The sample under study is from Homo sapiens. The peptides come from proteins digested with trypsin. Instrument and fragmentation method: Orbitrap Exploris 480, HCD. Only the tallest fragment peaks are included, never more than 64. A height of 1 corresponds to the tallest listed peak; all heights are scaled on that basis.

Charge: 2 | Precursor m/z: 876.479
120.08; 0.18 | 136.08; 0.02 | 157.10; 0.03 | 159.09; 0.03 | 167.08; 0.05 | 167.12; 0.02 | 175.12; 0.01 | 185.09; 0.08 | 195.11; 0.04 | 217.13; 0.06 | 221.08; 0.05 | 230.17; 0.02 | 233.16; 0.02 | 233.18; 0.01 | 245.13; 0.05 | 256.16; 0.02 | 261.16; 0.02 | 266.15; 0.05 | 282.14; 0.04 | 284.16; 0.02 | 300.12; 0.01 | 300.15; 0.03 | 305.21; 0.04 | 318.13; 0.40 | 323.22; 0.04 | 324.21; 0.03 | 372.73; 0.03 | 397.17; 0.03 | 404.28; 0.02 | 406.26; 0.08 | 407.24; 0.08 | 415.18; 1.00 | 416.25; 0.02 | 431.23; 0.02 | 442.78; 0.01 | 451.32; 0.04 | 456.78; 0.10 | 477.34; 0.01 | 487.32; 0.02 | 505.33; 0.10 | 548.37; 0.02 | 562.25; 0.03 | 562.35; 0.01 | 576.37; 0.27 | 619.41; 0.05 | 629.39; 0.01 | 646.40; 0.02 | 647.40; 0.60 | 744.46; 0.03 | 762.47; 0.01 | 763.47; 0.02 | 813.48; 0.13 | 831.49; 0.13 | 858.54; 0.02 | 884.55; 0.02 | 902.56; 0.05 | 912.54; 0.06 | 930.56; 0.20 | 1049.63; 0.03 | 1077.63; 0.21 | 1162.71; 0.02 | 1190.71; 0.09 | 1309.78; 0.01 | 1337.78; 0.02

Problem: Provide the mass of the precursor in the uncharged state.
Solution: 1750.943 Da, which is the difference m/z − 1.00728 multiplied by 2.

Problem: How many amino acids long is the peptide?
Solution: The peptide is 14 residues long.

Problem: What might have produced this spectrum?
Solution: (+304.21)-TVAAPSVFIFPPSD - 0.99

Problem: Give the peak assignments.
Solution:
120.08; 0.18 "imm. F" | 136.08; 0.02 "?" | 157.10; 0.03 "int. PS-CO" | 159.09; 0.03 "?" | 167.08; 0.05 "int. PS-H2O" | 167.12; 0.02 "int. PP-CO" | 175.12; 0.01 "?" | 185.09; 0.08 "int. PS" | 195.11; 0.04 "int. PP" | 217.13; 0.06 "int. FP-CO" | 221.08; 0.05 "y2" | 230.17; 0.02 "?" | 233.16; 0.02 "int. FI-CO" | 233.18; 0.01 "?" | 245.13; 0.05 "int. FP" | 256.16; 0.02 "?" | 261.16; 0.02 "int. FI" | 266.15; 0.05 "int. PSV-H2O" | 282.14; 0.04 "int. PPS" | 284.16; 0.02 "int. PSV" | 300.12; 0.01 "y3-H2O" | 300.15; 0.03 "?" | 305.21; 0.04 "intact tag" | 318.13; 0.40 "y3" | 323.22; 0.04 "?" | 324.21; 0.03 "?" | 372.73; 0.03 "?" | 397.17; 0.03 "y4-H2O" | 404.28; 0.02 "?" | 406.26; 0.08 "b1" | 407.24; 0.08 "?" | 415.18; 1.00 "y4" | 416.25; 0.02 "?" | 431.23; 0.02 "int. PSVF" | 442.78; 0.01 "?" | 451.32; 0.04 "?" | 456.78; 0.10 "?" | 477.34; 0.01 "a2" | 487.32; 0.02 "b2-H2O" | 505.33; 0.10 "b2" | 548.37; 0.02 "a3" | 562.25; 0.03 "y5" | 562.35; 0.01 "?" | 576.37; 0.27 "b3" | 619.41; 0.05 "a4" | 629.39; 0.01 "b4-H2O" | 646.40; 0.02 "?" | 647.40; 0.60 "b4" | 744.46; 0.03 "b5" | 762.47; 0.01 "?" | 763.47; 0.02 "?" | 813.48; 0.13 "b6-H2O" | 831.49; 0.13 "b6" | 858.54; 0.02 "?" | 884.55; 0.02 "?" | 902.56; 0.05 "a7" | 912.54; 0.06 "b7-H2O" | 930.56; 0.20 "b7" | 1049.63; 0.03 "a8" | 1077.63; 0.21 "b8" | 1162.71; 0.02 "a9" | 1190.71; 0.09 "b9" | 1309.78; 0.01 "a10" | 1337.78; 0.02 "b10"

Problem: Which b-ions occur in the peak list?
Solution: b1, b2, b3, b4, b5, b6, b7, b8, b9 and b10.

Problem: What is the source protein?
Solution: Immunoglobulin kappa constant (IGKC, P01834), residues 2 to 15; it is shared, with other genes numbering 1.

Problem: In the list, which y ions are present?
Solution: y2, y3, y4 and y5.